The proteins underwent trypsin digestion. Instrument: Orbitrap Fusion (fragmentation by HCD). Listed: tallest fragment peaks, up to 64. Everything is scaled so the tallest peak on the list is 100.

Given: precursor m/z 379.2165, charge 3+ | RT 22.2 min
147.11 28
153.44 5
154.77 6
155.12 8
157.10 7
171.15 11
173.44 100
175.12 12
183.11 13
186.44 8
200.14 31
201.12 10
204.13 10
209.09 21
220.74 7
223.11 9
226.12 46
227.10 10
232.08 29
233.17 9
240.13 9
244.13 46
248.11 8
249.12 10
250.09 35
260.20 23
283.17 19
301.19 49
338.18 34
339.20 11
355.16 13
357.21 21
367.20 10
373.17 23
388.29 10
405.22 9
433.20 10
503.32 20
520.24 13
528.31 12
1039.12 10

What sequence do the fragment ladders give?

A precursor at m/z 379.2165 with charge 3+ means a neutral mass of 1134.628 Da.

y ladder, starting at 19.018 for water plus a proton, read from the C-terminus:
y1 147.11: +128.09 = K
y2 260.20: +113.09 = L/I
y3 388.29: +128.09 = K
y4 503.32: +115.03 = D
The last y ion falls 632.31 short of MH+, which corresponds to an unresolved gap

From a start of one proton (1.007), the b ions read from the N-terminal end:
b2 244.13: +243.12 = possibly D + K, or R + S
b3 373.17: +129.04 = E
b4 520.24: +147.07 = F

The complement of y 503.32 lies 113.08 from b 520.24: L/I

What the steps support is [gap 243.12]EFLDKLK; they leave the rest open. Each L may be isoleucine.

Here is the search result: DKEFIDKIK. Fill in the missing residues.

DK weighs 243.122, for the gap of 243.12.
Peptide mass: 1134.628 Da (calculated).

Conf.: 0.99
What each peak is: 147.11 = y1, 226.12 = b2-H2O, 227.10 = b2-NH3, 244.13 = b2, 260.20 = y2, 355.16 = b3-H2O, 357.21 = internal IDK, 373.17 = b3, 388.29 = y3, 503.32 = y4, 520.24 = b4